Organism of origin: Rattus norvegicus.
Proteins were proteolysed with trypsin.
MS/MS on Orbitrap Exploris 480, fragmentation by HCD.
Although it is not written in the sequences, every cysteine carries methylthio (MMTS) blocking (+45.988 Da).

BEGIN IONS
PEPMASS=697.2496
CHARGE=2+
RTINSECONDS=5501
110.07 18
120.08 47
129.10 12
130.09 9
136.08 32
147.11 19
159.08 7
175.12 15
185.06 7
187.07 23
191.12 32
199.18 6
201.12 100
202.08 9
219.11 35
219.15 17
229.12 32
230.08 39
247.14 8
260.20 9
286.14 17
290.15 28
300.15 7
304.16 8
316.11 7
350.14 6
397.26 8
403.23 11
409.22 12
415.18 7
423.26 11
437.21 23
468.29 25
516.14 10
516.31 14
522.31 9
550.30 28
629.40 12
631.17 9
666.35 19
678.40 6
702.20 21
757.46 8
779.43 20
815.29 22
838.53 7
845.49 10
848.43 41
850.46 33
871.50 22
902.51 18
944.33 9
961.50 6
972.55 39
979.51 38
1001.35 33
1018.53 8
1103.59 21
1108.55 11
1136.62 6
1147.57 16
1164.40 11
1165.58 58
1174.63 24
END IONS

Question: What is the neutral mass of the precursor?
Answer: 1392.485 Da, i.e. (m/z − 1.00728) × 2.

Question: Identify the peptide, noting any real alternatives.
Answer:
#1 DNYGELADCCAK, 99%

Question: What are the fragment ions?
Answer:
y1 +K: 147.11
y4 +CCA: 516.14
y5 +D: 631.17
y6 +A: 702.20
y7 +L: 815.29
y8 +E: 944.33
y9 +G: 1001.35
y10 +Y: 1164.40
b2 +DN: 230.08
y1-H2O: 129.10
y1-NH3: 130.09
y2-NH3: 201.12
a2: 202.08
int(GEL): 300.15
int(YGE): 350.14
immonium Y: 136.08

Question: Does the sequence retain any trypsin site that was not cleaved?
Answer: None were missed.

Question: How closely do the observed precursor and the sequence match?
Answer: The calculated m/z is 697.2482, so the error is +2.0 ppm.